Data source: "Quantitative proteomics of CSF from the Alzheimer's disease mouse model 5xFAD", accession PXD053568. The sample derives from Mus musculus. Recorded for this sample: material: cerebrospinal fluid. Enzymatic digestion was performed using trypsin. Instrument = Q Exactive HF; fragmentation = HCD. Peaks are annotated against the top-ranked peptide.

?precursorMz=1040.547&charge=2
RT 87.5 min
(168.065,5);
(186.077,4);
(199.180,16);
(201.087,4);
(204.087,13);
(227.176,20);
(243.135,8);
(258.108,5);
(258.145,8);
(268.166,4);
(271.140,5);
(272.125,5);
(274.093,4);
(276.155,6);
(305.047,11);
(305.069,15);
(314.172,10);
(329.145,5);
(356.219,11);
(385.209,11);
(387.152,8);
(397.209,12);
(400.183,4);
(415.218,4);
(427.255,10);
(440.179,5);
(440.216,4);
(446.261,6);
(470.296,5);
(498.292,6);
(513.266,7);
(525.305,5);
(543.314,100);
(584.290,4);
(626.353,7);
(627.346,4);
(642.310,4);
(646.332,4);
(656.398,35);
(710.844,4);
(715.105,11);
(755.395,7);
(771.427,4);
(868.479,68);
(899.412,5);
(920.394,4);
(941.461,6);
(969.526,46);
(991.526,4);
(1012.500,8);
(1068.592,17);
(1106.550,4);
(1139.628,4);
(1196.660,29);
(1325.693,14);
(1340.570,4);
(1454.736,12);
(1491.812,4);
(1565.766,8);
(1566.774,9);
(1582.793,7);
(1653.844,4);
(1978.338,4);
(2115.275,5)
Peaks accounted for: y2 (276.155), y4 (446.261), y5 (543.314), y6 (656.398), y7 (771.427), y8 (868.479), y9 (969.526), y10 (1068.592), y11 (1139.628), y12 (1196.660), y13 (1325.693), y14 (1454.736), y15 (1582.793), y16 (1653.844), b2 (227.176), b3 (356.219), b4 (427.255), b5 (498.292), b6 (626.353), b7 (755.395), b9 (941.461), b10 (1012.500), y2-H2O (258.145), y5-H2O (525.305), y15-NH3 (1565.766), a2 (199.180), a5 (470.296), EA internal (201.087), LE internal (243.135), QE internal (258.108), LPG internal (268.166), AAQ internal (271.140), EAA internal (272.125), LEA internal (314.172), AQE internal (329.145), LEAA internal (385.209), QEE internal (387.152), PGLE internal (397.209), EAAQ internal (400.183), y15-NH3 13C (1566.774)
Rank 1: LLEAAQEEGAVTPDLPGLEK
Probability: 0.99
Next best: nothing close
Modified residues: none | Calculated monoisotopic mass: 2079.0736 Da | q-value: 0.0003 | Observed mass: 2079.079 Da | Order not fixed by the main ion series: G17-L18, E19-K20